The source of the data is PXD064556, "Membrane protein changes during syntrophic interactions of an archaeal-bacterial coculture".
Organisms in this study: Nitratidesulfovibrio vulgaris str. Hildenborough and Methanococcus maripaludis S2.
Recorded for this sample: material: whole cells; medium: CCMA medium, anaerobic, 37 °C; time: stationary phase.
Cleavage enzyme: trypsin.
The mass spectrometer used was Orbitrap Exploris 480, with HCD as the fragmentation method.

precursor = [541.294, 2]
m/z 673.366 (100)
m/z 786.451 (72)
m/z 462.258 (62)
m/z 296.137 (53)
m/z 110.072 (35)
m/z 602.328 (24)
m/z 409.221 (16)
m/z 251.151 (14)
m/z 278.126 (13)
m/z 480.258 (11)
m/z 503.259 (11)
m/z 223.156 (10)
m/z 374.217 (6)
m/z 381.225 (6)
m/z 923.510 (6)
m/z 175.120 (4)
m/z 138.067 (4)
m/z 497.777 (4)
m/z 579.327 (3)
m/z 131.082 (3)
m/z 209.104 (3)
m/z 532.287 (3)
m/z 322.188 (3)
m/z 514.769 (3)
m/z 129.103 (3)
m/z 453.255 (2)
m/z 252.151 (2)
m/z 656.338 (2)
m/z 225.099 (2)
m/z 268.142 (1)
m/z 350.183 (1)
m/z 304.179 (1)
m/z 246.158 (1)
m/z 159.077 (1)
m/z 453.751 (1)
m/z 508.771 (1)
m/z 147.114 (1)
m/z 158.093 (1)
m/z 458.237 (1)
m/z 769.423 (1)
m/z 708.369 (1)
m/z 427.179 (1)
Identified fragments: {"175.120": "y1", "246.158": "y2", "374.217": "y3", "503.259": "y4", "602.328": "y5", "673.366": "y6", "786.451": "y7", "923.510": "y8", "462.258": "y8²⁺", "497.777": "y9²⁺", "159.077": "b2", "296.137": "b3", "409.221": "b4", "480.258": "b5", "579.327": "b6", "708.369": "b7", "158.093": "y1-NH3", "656.338": "y6-NH3", "769.423": "y7-NH3", "453.255": "y8-H2O²⁺", "278.126": "b3-H2O", "131.082": "a2", "268.142": "a3", "381.225": "a4", "532.287": "precursor-H2O²⁺", "209.104": "internal-AH", "223.156": "internal-HL-CO", "251.151": "internal-HL", "322.188": "internal-AHL", "110.072": "Imm-H"}
Leading candidate: SAHLAVEQAR [confident]
Mods: none
Formula: C45H76N16O15
Calculated mass: 1080.5676 Da
Explained intensity: 96%
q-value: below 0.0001
Source protein: Pyruvate ferredoxin oxidoreductase, alpha subunit, putative (DVU_1945, Q72AP7)
Observed mass: 1080.573 Da
Residues the ladder does not order: none